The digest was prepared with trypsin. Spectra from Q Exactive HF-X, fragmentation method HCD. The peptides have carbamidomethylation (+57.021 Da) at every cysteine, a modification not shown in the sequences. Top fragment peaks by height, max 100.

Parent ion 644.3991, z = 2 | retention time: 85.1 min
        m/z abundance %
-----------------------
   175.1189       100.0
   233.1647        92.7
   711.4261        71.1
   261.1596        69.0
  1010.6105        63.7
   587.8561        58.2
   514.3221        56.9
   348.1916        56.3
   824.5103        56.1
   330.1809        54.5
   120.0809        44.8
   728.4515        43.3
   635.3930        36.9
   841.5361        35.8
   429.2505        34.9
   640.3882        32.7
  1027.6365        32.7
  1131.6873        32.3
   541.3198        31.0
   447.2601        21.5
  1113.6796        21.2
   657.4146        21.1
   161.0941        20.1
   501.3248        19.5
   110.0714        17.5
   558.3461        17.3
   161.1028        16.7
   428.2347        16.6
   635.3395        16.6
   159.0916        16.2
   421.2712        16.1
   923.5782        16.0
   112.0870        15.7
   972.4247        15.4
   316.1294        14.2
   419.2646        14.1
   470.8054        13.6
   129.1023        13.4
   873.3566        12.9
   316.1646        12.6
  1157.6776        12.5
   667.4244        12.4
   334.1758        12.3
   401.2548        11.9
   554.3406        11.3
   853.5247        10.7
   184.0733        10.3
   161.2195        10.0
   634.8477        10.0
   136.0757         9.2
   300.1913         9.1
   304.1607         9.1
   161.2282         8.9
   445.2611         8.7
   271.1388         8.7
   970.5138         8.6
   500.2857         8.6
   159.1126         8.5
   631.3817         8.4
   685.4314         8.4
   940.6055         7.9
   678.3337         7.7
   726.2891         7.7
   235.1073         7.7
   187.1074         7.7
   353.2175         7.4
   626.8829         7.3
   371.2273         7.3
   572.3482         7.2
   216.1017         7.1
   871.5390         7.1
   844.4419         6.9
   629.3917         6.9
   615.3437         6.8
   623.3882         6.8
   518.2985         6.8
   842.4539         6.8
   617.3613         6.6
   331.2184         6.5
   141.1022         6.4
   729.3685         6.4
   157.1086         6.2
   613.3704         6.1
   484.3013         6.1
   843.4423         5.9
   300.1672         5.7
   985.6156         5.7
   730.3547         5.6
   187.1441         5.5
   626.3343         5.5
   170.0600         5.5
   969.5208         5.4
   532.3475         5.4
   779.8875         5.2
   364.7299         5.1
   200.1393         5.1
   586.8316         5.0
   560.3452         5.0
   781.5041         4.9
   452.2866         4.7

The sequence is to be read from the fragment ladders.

Precursor neutral mass is 1286.784 Da (m/z 644.3991, charge state 2+).

From the C-terminus, the y series, with water plus one proton (19.018) as its origin:
y1 175.1189: +156.1011 = R
y2 331.2184: +156.0995 = R
y3 445.2611: +114.0427 = N
y4 558.3461: +113.0850 = L/I
y5 657.4146: +99.0685 = V
y6 728.4515: +71.0369 = A
y7 841.5361: +113.0846 = L/I
y8 940.6055: +99.0694 = V
y9 1027.6365: +87.0310 = S
The whole peptide (MH+) lies 260.15 above the last y ion, matching a gap that may be F + L/I (this step gives no order)

b series, reading in from the N-terminus, initial value a proton (1.007):
b2 261.1596: +260.1523 = a gap that may be F + L/I (this step gives no order)
b3 348.1916: +87.0320 = S
b4 447.2601: +99.0685 = V
b5 560.3452: +113.0851 = L/I
b6 631.3817: +71.0365 = A
b? 1113.6796: +482.2979 = a gap (residues unknown)
MH+ - H2O - last b ion: 156.10 = R

From these steps alone: {260.1523}SVLAVLNRR. Read L as L or I.

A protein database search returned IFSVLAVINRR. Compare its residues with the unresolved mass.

IF weighs 260.152, for the gap of 260.1523.
Calculated mass 1286.782 Da; observed 1286.784 Da.

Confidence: very high
Ions assigned:
imm R-NH3 112.0870
imm F 120.0809
y1-H2O 157.1086
int SV-CO 159.1126
y1 175.1189
int SV 187.1074
a2 233.1647
int FS 235.1073
b2 261.1596
int SVL 300.1913
int FSV-H2O 316.1646
b3-H2O 330.1809
y2 331.2184
int FSV 334.1758
b3 348.1916
y6++ 364.7299
int SVLA 371.2273
a4 419.2646
y7++ 421.2712
y3-NH3 428.2347
b4-H2O 429.2505
y3 445.2611
b4 447.2601
y8++ 470.8054
y9++ 514.3221
a5 532.3475
y4-NH3 541.3198
y4 558.3461
b5 560.3452
y10++ 587.8561
b6-H2O 613.3704
b6 631.3817
parent-H2O++ 635.3930
y5-NH3 640.3882
y5 657.4146
y6-NH3 711.4261
y6 728.4515
y7-NH3 824.5103
y7 841.5361
y8-NH3 923.5782
y8 940.6055
y9-NH3 1010.6105
y9 1027.6365
b10 1113.6796
y10-NH3 1157.6776